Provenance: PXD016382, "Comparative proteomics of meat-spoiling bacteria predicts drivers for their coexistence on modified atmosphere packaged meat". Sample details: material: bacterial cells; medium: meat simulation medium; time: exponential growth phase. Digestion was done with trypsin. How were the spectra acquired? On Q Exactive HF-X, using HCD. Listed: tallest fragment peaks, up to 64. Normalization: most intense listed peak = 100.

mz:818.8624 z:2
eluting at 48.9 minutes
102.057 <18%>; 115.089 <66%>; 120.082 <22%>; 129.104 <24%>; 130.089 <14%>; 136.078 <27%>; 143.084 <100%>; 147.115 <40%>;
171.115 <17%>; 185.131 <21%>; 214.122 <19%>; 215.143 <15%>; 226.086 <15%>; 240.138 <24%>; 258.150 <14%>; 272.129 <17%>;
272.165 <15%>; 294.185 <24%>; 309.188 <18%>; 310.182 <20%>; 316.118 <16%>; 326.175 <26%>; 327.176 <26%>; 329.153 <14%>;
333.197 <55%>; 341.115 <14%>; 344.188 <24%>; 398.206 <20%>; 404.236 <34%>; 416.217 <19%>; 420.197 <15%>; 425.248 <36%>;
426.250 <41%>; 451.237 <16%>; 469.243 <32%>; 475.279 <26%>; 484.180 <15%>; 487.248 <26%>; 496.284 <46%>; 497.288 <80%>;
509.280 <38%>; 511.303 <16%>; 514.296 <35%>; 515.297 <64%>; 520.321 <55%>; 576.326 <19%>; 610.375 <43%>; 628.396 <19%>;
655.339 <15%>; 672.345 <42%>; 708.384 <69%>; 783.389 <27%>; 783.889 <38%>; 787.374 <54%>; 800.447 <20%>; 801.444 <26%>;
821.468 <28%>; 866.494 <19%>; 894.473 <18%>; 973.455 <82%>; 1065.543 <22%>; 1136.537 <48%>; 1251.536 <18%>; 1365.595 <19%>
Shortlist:
1. AAENDYWDYSQFK (confidence 99%)
Modifications: none
Molecular formula: C75H97N17O25
Monoisotopic mass: 1635.6842 Da
Mass error: +15.9 ppm
Intensity explained: 33%
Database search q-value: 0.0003
From protein: DNA phosphorothioation-dependent restriction protein DptG (dptG, A0A1D2LJZ5)
Precursor neutral mass: 1635.710 Da
Identified fragments: 147.115 -> y1; 294.185 -> y2; 509.280 -> y4; 672.345 -> y5; 787.374 -> y6; 973.455 -> y7; 1365.595 -> y10; 143.084 -> b2; 272.129 -> b3; 129.104 -> y1-H2O; 130.089 -> y1-NH3; 404.236 -> y3-H2O; 484.180 -> b5-NH3; 115.089 -> a2; 102.057 -> imm E; 120.082 -> imm F; 136.078 -> imm Y